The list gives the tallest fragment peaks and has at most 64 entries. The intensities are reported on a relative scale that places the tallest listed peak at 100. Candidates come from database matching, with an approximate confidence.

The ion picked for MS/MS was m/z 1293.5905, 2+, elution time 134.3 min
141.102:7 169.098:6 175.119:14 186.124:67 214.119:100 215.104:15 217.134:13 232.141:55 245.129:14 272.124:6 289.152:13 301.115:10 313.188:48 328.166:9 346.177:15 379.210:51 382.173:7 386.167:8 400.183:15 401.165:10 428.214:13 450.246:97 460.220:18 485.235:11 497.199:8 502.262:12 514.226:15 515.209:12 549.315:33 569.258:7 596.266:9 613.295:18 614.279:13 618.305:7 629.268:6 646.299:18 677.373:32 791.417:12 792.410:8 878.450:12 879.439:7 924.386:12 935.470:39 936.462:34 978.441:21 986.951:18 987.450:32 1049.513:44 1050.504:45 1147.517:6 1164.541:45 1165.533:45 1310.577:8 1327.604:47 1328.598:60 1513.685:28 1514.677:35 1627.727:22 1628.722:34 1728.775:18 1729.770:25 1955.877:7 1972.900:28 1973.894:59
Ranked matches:
  NVVDGQ[+0.9840]PFTNWYDNGSNQVAFGR [medium, 75%]
  NVVDGQPFTNWYDNGSNQVAFGR at M+1 [very low, 10%]
  NVVDGQPFTN[+0.9840]WYDNGSNQVAFGR [very low, 10%]
Precursor neutral mass: 2585.166 Da
Assignments under the best match: 175.119 -> y1+, 232.141 -> y2+, 379.210 -> y3+, 450.246 -> y4+, 549.315 -> y5+, 677.373 -> y6+, 791.417 -> y7+, 878.450 -> y8+, 935.470 -> y9+, 1049.513 -> y10+, 1164.541 -> y11+, 1327.604 -> y12+, 1513.685 -> y13+, 1627.727 -> y14+, 1728.775 -> y15+, 1972.900 -> y17+, 986.951 -> y17++, 214.119 -> b2+, 313.188 -> b3+, 428.214 -> b4+, 485.235 -> b5+, 614.279 -> b6+, 1147.517 -> y11-NH3+, 1310.577 -> y12-NH3+, 1955.877 -> y17-NH3+, 978.441 -> y17-NH3++, 596.266 -> b6-H2O+, 186.124 -> a2+, 215.104 -> internal VD, 217.134 -> internal PF-CO, 245.129 -> internal PF, 272.124 -> internal VDG, 328.166 -> internal PFT-H2O, 346.177 -> internal PFT, 401.165 -> internal VDGQ[+0.9840], 460.220 -> internal PFTN, 646.299 -> internal PFTNW, 987.450 -> y17++ 13C, 1328.598 -> y12+ 13C, 1514.677 -> y13+ 13C, 1628.722 -> y14+ 13C, 1729.770 -> y15+ 13C, 1973.894 -> y17+ 13C

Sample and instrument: This one is from Homo sapiens. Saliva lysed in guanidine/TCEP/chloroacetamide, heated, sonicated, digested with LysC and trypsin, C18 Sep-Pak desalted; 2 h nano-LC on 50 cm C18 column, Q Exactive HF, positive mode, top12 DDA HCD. Sample details: material: stimulated saliva; extract: LysC and trypsin digest; method: nano-LC C18 reversed phase, Q Exactive HF, top12 DDA HCD. The protease used was trypsin. MS2 fragmentation method: HCD.